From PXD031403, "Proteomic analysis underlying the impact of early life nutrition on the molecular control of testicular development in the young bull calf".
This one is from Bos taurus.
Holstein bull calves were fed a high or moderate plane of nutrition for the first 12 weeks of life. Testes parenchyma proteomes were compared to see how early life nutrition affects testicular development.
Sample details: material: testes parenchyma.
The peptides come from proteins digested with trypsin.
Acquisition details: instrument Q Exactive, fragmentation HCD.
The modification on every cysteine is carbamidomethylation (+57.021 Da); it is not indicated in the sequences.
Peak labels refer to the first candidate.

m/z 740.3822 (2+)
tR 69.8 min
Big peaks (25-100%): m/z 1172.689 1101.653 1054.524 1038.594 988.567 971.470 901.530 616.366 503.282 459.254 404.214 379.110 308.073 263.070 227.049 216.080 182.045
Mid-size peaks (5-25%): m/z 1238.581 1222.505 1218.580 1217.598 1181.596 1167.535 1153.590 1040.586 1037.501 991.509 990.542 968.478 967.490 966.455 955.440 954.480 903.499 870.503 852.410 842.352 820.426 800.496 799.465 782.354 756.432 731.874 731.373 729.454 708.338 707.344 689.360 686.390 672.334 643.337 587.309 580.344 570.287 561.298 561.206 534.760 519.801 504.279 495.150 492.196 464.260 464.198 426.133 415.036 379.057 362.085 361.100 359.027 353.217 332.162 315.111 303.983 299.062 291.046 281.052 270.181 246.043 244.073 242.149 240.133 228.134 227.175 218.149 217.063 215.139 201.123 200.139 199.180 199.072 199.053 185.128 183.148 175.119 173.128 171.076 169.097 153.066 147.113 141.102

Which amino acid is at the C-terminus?
It is lysine (K).

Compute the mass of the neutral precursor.
The m/z less the proton mass (1.00728), all multiplied by 2, is 1478.750 Da.

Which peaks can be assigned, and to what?
147.113 y(1); 200.139 y(2)-H2O; 201.123 y(2)-NH3; 218.149 y(2); 244.073 b(2)-CH4SO; 270.181 internal LVG; 308.073 b(2); 315.111 b(3)-CH4SO; 332.162 internal M(+15.99)AL; 361.100 b(3)-H2O; 379.110 b(3); 404.214 y(4); 464.198 a(4); 492.196 b(4); 503.282 y(5); 616.366 y(6); 729.454 y(7); 731.373 precursor-H2O^2+; 731.874 precursor-NH3^2+; 901.530 y(9); 988.567 y(10); 1101.653 y(11); 1172.689 y(12)

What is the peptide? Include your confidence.
CM(+15.99)ALSTAILVGEAK
How sure: very strong
Probable co-eluting peptide: DM(+15.99)YSFLQDM(+15.99)GLK (2+, m/z 740.33): 263.070 b(2); 426.133 b(3); 820.426 y(7); 967.490 y(8); 1054.524 y(9)